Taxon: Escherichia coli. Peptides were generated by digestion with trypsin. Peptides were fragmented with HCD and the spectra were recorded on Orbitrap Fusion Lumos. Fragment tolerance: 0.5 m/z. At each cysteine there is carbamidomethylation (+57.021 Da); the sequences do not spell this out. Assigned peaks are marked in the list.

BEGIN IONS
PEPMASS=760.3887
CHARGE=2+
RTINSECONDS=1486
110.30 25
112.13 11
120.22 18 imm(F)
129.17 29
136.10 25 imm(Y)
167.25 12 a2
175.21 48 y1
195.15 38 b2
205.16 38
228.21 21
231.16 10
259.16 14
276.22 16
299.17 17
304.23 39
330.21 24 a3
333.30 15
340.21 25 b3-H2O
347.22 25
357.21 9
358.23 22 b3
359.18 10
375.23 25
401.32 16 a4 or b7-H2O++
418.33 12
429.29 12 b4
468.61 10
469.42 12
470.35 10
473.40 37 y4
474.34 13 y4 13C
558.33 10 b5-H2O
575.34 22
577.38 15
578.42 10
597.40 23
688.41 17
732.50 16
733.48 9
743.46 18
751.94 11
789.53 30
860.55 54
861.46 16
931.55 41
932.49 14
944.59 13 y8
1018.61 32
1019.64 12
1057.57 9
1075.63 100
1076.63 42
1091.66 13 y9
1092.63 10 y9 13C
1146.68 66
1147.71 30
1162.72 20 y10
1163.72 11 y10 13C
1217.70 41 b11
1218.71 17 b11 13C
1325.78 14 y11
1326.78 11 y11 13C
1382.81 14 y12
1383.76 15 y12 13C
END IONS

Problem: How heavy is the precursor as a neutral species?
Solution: (m/z − 1.00728) × 2 = 1518.763 Da.

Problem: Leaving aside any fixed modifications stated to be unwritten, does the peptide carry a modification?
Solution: No, none.

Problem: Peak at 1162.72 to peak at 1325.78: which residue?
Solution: It works out to 163.06, which fits tyrosine (Y) (residue mass 163.06).

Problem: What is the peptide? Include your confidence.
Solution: HGYAFNELDLGKR 0.99

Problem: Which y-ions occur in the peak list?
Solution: y1, y4, y8, y9, y10, y11 and y12.

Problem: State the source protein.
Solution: Macrodomain Ori protein (maoP, P0ADN4), residues 38 to 50.